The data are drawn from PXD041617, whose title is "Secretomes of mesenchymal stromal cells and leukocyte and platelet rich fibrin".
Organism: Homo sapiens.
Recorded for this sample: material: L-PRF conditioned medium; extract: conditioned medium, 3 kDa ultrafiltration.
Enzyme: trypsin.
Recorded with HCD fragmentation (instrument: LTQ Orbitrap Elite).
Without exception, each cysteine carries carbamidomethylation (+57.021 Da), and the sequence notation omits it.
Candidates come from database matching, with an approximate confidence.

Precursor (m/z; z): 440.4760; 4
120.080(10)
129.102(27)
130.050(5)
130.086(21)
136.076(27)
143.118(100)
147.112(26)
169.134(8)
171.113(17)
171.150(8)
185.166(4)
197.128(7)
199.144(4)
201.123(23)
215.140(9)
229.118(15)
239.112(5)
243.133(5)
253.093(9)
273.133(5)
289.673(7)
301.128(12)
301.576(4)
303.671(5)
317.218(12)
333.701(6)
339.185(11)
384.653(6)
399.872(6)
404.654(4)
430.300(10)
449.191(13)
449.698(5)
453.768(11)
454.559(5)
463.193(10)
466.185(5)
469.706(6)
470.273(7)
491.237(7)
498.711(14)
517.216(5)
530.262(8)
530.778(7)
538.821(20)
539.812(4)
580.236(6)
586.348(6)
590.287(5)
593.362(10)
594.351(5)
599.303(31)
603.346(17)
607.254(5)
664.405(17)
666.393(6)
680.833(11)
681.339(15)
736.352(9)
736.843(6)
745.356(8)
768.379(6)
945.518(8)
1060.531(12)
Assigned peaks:
143.118 a2+
599.303 y11++
136.076 imm(Y)
129.102 y1-H2O+
147.112 y1+
201.123 int. VE-CO
130.086 y1-NH3+
664.405 y6+
171.113 b2+
681.339 b6-H2O+
229.118 int. VE
1060.531 y10+
301.128 int. YH
317.218 y3+
680.833 y12++
593.362 y5+
430.300 y4+
253.093 int. HD
736.352 y13-H2O++
945.518 y9+
745.356 y13++
171.150 int. VV-CO
530.262 y14+++
530.778 y10++
736.843 y13-NH3++
399.872 y11+++
273.133 int. YH-CO
199.144 int. VV
Interpretation: AVVEYHDGSHAYIGLK, probability 99%
Intensity explained: 63%
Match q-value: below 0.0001
Source protein: von Willebrand factor (VWF, P04275)
Taxon: Homo sapiens
Cleavage: one end was not made by the enzyme